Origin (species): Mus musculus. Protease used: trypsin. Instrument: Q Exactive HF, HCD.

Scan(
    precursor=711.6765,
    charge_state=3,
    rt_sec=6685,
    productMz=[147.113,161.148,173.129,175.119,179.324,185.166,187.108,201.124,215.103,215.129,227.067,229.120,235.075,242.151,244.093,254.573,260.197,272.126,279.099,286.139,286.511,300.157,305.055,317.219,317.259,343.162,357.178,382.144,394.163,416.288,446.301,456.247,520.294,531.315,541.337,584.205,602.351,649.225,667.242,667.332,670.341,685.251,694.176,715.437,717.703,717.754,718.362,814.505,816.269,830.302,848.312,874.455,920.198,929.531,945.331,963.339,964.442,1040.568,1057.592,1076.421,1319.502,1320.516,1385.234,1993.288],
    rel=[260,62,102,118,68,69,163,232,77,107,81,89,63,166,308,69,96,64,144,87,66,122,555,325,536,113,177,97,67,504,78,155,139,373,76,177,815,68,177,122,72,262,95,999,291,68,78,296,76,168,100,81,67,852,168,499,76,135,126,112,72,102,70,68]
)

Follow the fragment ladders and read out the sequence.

The precursor is at m/z 711.6765, its charge is 3+, and its neutral mass is 2132.008 Da.

Here is the y series, read from the C-terminus and starting from water plus a proton (19.018):
y1 147.113: +128.095 = K
y2 260.197: +113.084 = L/I
y3 317.219: +57.022 = G
y4 416.288: +99.069 = V
y5 531.315: +115.027 = D
y6 602.351: +71.036 = A
y7 715.437: +113.086 = L/I
y8 814.505: +99.068 = V
y9 929.531: +115.026 = D
y10 1057.592: +128.061 = Q
Remainder from the last y ion to MH+: 1075.42 = an unassigned stretch

In the b series, reading runs from the N-terminus and begins at a proton (1.007):
b 382.144: +381.137 = an unassigned stretch
b 584.205: +202.061 = a gap consistent with A + M, or D + S
b 685.251: +101.046 = T
b 848.312: +163.061 = Y
b 963.339: +115.027 = D
b 1076.421: +113.082 = L/I
b 1319.502: +243.081 = a gap consistent with D + Q, or E + N, or G + W

The steps fix <381.137><202.061>TYDLQDVLADVGLK, where a mass stands for residues that they leave open. L is written for L/I.

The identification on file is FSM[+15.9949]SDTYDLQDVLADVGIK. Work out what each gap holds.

- FSM[+15.9949]: calculated 381.136, observed 381.137
- SD: calculated 202.059, observed 202.061
Peptide mass: 2131.998 Da (calculated).

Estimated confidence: high
Explained peaks: 147.113 [y1] | 260.197 [y2] | 317.219 [y3] | 416.288 [y4] | 531.315 [y5] | 602.351 [y6] | 715.437 [y7] | 814.505 [y8] | 929.531 [y9] | 1057.592 [y10] | 382.144 [b3] | 584.205 [b5] | 685.251 [b6] | 848.312 [b7] | 963.339 [b8] | 1076.421 [b9] | 1319.502 [b11] | 1040.568 [y10-NH3] | 520.294 [y10-H2O++] | 667.242 [b6-H2O] | 830.302 [b7-H2O] | 945.331 [b8-H2O] | 187.108 [int(DV-CO)] | 201.124 [int(DL-CO)] | 215.103 [int(DV)] | 229.120 [int(DL)] | 235.075 [int(SM[+15.9949])] | 242.151 [int(LQ)] | 244.093 [int(QD)] | 272.126 [int(DVG)] | 279.099 [int(YD)] | 286.139 [int(ADV)] | 300.157 [int(LAD)] | 343.162 [int(QDV)] | 357.178 [int(DLQ)] | 456.247 [int(LQDV)] | 1320.516 [b11 M+1]